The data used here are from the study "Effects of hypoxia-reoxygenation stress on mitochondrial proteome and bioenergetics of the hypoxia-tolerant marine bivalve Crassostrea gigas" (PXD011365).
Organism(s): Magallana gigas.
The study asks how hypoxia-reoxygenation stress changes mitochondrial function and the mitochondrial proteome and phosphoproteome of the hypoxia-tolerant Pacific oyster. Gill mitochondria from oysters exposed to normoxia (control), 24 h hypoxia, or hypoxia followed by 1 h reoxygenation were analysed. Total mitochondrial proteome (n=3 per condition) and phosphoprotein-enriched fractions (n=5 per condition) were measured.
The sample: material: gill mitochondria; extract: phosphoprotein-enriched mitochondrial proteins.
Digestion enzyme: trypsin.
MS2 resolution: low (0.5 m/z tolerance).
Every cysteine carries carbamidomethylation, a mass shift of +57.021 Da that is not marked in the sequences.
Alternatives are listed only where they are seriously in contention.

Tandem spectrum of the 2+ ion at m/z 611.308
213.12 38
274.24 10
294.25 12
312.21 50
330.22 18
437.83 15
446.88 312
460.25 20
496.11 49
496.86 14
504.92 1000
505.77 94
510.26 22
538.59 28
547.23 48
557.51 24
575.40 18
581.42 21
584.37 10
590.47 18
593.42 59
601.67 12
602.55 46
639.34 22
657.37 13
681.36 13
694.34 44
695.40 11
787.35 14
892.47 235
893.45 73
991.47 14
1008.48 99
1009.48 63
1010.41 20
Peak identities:
460.25  y(4)
547.23  y(5) +S
694.34  y(6) +F
892.47  y(8) +PT
446.88  y(8) 2+
496.11  y(9) 2+ +V
213.12  b(2)-H2O
312.21  b(3)-H2O
510.26  b(5)-H2O
657.37  b(6)-H2O
602.55  precursor-H2O 2+
695.40  y(6) iso1
893.45  y(8) iso1
Peptide call: ETVPTFSGEVR [99%]
Mods: none
Formula: C53H84N14O19
Theoretical neutral mass: 1220.6037 Da
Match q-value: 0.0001
Neutral mass: 1220.601 Da
Order taken from the database: E1-T2, P4-T5, G8-R11